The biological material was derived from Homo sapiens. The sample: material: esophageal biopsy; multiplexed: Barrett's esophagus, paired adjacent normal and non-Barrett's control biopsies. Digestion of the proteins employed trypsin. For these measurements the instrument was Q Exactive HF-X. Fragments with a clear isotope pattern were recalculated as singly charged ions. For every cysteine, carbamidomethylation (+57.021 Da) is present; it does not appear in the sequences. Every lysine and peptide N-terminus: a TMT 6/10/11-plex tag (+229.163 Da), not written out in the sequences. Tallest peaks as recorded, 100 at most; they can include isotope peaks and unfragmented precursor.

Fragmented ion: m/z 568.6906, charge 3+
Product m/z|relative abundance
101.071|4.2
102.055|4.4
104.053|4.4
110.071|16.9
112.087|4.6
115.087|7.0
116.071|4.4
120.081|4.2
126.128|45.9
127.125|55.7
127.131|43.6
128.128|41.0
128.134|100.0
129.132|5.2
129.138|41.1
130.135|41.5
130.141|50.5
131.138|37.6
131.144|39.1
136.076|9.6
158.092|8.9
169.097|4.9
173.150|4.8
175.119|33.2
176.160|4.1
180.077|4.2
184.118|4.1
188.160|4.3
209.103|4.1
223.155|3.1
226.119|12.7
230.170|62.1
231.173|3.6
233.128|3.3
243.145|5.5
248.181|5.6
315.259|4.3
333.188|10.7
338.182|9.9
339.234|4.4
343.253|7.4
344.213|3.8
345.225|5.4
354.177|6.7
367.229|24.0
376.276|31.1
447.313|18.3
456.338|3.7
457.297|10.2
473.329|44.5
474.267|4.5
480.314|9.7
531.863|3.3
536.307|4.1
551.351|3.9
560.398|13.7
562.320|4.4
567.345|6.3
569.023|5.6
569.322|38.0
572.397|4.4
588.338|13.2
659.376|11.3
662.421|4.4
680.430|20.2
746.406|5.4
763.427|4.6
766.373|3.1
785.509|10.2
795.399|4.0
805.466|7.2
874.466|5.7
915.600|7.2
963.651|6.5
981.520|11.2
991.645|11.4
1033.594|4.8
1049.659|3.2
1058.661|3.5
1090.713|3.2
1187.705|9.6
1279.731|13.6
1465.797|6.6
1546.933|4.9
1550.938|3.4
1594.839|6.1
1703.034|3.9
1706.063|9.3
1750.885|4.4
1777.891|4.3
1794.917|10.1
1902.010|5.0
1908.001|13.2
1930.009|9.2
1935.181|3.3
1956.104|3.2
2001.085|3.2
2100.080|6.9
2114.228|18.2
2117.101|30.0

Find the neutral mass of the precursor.
The value is 1703.050 Da, the product of (m/z − 1.00728) and 3.

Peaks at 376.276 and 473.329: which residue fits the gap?
Spacing 97.053 -> proline (P), residue mass 97.053.

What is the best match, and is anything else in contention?
HLSLPAGQVVPK - 0.99

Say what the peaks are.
{"128.134": "tag reporter", "230.170": "intact tag", "127.125": "tag reporter", "130.141": "tag reporter", "126.128": "tag reporter", "473.329": "y2", "127.131": "tag reporter", "130.135": "tag reporter", "129.138": "tag reporter", "128.128": "tag reporter", "131.144": "tag reporter", "131.138": "tag reporter", "376.276": "y1", "367.229": "b1", "680.430": "b4", "110.071": "imm H", "226.119": "internal PAG", "480.314": "b2", "354.177": "internal PAGQ", "129.132": "tag reporter", "1033.594": "b8", "662.421": "b4-H2O", "339.234": "a1", "572.397": "y3", "101.071": "imm Q", "184.118": "b1^2+", "231.173": "intact tag isotope"}